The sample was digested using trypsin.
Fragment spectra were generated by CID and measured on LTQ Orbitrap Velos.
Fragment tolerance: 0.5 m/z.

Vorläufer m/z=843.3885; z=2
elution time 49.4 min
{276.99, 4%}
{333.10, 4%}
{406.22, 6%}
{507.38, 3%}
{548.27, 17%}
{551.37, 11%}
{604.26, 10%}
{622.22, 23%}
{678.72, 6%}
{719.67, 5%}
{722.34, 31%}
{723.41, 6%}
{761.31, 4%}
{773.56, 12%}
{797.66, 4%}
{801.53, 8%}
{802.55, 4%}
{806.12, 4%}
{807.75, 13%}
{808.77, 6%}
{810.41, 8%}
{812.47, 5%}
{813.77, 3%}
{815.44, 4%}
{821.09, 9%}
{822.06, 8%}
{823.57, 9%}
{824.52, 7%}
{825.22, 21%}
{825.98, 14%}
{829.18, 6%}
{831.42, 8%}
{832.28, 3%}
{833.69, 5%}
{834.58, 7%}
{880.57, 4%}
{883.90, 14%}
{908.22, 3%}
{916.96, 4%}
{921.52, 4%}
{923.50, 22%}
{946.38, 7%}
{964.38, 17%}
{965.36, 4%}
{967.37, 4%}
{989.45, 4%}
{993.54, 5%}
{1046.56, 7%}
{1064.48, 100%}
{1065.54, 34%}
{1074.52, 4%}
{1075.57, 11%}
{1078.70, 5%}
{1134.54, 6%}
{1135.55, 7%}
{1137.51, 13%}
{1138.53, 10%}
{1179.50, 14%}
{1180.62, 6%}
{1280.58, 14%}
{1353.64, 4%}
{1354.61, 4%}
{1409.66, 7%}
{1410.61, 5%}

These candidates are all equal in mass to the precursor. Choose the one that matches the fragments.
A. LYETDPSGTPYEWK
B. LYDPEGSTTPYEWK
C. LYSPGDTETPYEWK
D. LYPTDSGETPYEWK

Option A: LYETDPSGTPYEWK. Matching b and y ions: 17 for A, 7 for B, 7 for C and 8 for D.

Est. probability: 99%
Peak identities: 333.10 is y2, 722.34 is y5, 823.57 is y6, 967.37 is y8, 1064.48 is y9, 1179.50 is y10, 1280.58 is y11, 1409.66 is y12, 276.99 is b2, 406.22 is b3, 622.22 is b5, 964.38 is b9, 1353.64 is b12, 1046.56 is y9-H2O, 604.26 is b5-H2O, 946.38 is b9-H2O, 723.41 is y5 iso1, 965.36 is b9 iso1, 1065.54 is y9 iso1, 1180.62 is y10 iso1, 1354.61 is b12 iso1, 1410.61 is y12 iso1